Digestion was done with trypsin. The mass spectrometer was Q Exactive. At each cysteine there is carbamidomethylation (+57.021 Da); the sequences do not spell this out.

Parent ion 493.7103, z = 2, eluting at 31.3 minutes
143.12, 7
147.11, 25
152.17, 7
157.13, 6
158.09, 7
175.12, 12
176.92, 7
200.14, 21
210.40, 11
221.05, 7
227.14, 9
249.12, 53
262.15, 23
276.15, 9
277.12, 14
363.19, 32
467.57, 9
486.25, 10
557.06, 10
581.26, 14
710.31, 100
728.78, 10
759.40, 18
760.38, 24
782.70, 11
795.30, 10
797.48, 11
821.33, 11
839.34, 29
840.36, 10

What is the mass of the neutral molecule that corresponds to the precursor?
With 1.00728 as the proton mass, (m/z − 1.00728) × 2 = 985.406 Da.

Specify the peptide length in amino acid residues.
8 residues.

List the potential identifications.
1) FEESMSEK | 0.99

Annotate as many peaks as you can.
- 147.11: y1
- 249.12: a2
- 276.15: y2
- 277.12: b2
- 363.19: y3
- 581.26: y5
- 710.31: y6
- 821.33: y7-H2O
- 839.34: y7

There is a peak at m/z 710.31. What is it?
Peak at m/z 710.31, assigned y6: the last 6 residues (ESMSEK), charge 1+.

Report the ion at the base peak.
At m/z 710.31: y6, corresponding to the last 6 residues (ESMSEK), charge 1+.

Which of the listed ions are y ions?
y1, y2, y3, y5, y6 and y7.